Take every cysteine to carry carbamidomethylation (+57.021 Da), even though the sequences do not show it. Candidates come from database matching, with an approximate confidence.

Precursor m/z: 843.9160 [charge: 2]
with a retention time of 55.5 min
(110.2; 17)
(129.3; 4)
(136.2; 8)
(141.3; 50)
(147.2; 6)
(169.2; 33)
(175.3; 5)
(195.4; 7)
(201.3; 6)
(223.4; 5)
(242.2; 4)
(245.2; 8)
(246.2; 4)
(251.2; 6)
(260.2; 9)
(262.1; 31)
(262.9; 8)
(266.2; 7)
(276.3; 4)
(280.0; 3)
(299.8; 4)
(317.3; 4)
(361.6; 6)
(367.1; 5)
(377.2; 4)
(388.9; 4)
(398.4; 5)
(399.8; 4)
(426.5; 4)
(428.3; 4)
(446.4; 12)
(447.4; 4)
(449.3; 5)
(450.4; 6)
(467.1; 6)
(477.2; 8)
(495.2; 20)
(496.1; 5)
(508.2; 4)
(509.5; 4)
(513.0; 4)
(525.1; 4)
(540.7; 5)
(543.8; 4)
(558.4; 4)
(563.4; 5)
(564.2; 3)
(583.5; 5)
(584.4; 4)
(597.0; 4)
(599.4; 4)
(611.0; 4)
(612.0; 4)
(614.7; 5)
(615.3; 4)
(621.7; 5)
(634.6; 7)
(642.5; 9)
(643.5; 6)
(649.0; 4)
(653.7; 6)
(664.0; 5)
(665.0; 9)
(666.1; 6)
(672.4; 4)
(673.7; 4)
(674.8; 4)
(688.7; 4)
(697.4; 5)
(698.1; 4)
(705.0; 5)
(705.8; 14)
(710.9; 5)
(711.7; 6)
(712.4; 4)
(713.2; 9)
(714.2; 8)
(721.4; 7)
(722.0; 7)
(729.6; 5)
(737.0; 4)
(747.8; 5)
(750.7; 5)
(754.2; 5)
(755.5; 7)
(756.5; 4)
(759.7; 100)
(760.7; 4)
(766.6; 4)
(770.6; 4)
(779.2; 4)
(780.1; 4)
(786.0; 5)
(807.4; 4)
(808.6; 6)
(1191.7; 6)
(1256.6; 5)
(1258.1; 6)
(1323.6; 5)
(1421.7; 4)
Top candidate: EDLHFLFSNHGEIK selected as M+1 (0.90)
Formula: C77H112N20O23 | Calculated mass: 1684.8209 Da | Share of listed intensity explained: 19% | Species: Mus musculus | Observed mass: 1685.817 Da (M+1 peak) | Order taken from the database: E1-D2, F7-S8, G11-E12
Labelled peaks: 495.2 b4 | 110.2 Imm-H | 446.4 y4 | 642.5 b5 | 665.0 y11²⁺ | 260.2 y2 | 477.2 b4-H2O | 245.2 b2 | 755.5 b6 | 147.2 y1 | 1191.7 y10 | 697.4 y6 | 583.5 y5 | 496.1 b4 13C | 129.3 y1-H2O | 756.5 b6 13C | 447.4 y4 13C | 428.3 y4-H2O

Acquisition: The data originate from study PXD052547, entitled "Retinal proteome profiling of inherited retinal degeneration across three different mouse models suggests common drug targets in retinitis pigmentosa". The sample was obtained from Mus musculus. Sample conditions: material: retina; genotype: RhoP23H/WT heterozygous; health: retinitis pigmentosa model (autosomal dominant). Proteins were digested with trypsin. Spectra were acquired by HCD fragmentation; the instrument was Orbitrap Fusion Lumos. Fragment masses are of low resolution, good to about 0.5 m/z.